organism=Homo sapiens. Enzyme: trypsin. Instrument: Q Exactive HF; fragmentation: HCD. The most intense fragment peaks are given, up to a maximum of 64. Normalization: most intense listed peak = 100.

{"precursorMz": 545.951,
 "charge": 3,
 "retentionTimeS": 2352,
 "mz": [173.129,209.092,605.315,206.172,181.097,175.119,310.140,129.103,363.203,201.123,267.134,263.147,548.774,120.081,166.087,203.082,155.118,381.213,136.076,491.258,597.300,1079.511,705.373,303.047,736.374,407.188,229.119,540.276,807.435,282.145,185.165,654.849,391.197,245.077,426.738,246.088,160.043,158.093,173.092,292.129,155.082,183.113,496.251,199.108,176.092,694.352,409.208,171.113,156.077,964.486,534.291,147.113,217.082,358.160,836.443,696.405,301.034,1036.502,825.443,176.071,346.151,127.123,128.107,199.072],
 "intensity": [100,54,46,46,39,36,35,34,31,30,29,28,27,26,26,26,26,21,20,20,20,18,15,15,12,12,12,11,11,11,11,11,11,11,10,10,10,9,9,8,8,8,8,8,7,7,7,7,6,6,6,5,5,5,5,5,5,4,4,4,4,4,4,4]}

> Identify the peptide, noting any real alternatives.
  EPTVIDEVRTGTYR	99%

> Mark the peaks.
136.076 imm. Y, 158.093 y1-17, 175.119 y1, 199.108 a2, 209.092 b2-18, 310.140 b3-18, 358.160 int. IDE, 409.208 b4-18, 426.738 y7^2+, 491.258 y8^2+, 496.251 y4, 540.276 p-17^3+, 548.774 y9^2+, 597.300 y5, 605.315 y10^2+, 654.849 y11^2+, 705.373 y12^2+, 736.374 y6-17, 964.486 y8-17, 1079.511 y9-17